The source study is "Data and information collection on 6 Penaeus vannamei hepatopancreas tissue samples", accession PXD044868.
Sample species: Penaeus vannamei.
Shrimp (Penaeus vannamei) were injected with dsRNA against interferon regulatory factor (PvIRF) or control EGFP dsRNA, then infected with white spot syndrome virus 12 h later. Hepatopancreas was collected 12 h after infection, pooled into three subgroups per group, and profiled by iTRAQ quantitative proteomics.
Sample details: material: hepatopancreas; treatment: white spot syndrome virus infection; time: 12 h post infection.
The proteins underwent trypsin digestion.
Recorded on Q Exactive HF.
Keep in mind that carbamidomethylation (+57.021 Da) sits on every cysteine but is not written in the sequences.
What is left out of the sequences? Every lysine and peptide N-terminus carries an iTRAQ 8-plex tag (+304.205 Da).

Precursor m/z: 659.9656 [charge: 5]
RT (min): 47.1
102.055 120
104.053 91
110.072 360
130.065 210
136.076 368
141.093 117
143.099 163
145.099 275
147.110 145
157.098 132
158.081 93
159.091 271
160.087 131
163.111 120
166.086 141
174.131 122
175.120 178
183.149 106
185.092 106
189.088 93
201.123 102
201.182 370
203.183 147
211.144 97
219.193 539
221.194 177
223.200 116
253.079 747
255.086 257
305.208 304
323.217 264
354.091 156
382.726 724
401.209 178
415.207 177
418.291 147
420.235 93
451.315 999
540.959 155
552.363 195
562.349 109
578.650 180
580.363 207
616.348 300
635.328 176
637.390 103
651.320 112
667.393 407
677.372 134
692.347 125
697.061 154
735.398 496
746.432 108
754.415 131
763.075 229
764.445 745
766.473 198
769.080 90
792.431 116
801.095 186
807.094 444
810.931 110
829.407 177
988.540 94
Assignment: SQDGHPFKDILELDTNLPSEK (99%)
Mods: only the fixed ones | Molecular formula: C125[13C]21H235N36[15N]3O46 | Monoisotopic mass: 3294.7864 Da | Error: +1.6 ppm | Backbone bonds with an ion: 15 of 20 | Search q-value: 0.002 | Protein match: Reticulon-like protein (C7M84_004847, A0A3R7M9D9) | Stretches of unproven order: S1-D3, P6-D9
Labelled peaks: 451.315 = y1, 764.445 = y4, 382.726 = y4++, 735.398 = b14+++, 807.094 = b16+++, 667.393 = y3, 110.072 = immonium H, 616.348 = b11+++, 580.363 = y2, 578.650 = b10+++, 415.207 = b5++, 829.407 = b5, 635.328 = b3, 540.959 = b9+++, 697.061 = b13+++, 157.098 = int. PS-CO, 692.347 = b4, 102.055 = immonium E, 810.931 = b9++, 562.349 = y2-H2O, 746.432 = y4-H2O, 185.092 = int. PS, 183.149 = int. LP-CO, 211.144 = int. LP, 988.540 = b12++, 769.080 = b15+++